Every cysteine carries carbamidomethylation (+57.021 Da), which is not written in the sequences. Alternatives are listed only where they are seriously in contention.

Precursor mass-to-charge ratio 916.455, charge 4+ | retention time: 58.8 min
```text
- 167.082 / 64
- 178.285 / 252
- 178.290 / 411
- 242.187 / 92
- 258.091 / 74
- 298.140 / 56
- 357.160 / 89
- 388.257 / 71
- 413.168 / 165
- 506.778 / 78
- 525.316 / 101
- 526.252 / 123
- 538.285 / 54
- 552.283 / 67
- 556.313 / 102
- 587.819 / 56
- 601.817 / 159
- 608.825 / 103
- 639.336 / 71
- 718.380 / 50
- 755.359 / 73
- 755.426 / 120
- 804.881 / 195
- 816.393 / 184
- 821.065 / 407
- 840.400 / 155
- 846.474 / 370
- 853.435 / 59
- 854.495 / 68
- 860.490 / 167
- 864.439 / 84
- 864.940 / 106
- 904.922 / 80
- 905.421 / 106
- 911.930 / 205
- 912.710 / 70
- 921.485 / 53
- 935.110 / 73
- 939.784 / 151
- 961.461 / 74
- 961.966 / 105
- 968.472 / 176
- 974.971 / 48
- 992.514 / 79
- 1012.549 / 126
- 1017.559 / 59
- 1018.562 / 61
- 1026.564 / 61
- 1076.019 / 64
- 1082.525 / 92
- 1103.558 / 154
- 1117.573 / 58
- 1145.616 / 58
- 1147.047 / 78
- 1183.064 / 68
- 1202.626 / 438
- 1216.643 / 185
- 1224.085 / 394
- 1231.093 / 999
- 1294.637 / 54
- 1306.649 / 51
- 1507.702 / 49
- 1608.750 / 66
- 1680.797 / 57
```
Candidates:
1. KLAEVTGFPCVPAEDLIE[Methyl]ATSDCGAYVMVHGALK, high, 85%
2. other, very low, 15%
Calculated mass: 3661.7830 Da
Cleavages seen: 17 of 33
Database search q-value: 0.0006
Protein's organism: Escherichia coli
Matched peaks: 242.19: b2 | 258.09: internal PC | 298.14: internal PAE | 357.16: internal PCV | 388.26: y4 | 413.17: internal PAED | 525.32: y5 | 526.25: internal PAEDL | 552.28: b10++ | 601.82: b11++ | 639.34: internal PAEDLI | 755.43: y7 | 804.88: y15++ | 821.07: y23+++ | 840.40: y16++ | 846.47: b8 | 854.50: y8 | 864.44: b16++ | 864.94: b16++ isotope | 911.93: y17++ | 939.78: y26+++ | 968.47: y18++ | 992.51: b18++ | 1017.56: y9 | 1018.56: y9 isotope | 1082.53: y20++ | 1103.56: b10 | 1145.62: y11 | 1147.05: y21++ | 1202.63: b11 | 1231.09: y23++ | 1507.70: y14 | 1608.75: y15

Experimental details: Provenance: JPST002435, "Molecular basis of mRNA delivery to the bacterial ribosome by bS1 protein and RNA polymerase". The biological source of the sample is Escherichia coli. Sample conditions: fraction: peptide SEC fraction 5. Enzymatic digestion was performed using trypsin. Fragmentation was carried out by HCD, with Orbitrap Fusion Lumos as the instrument.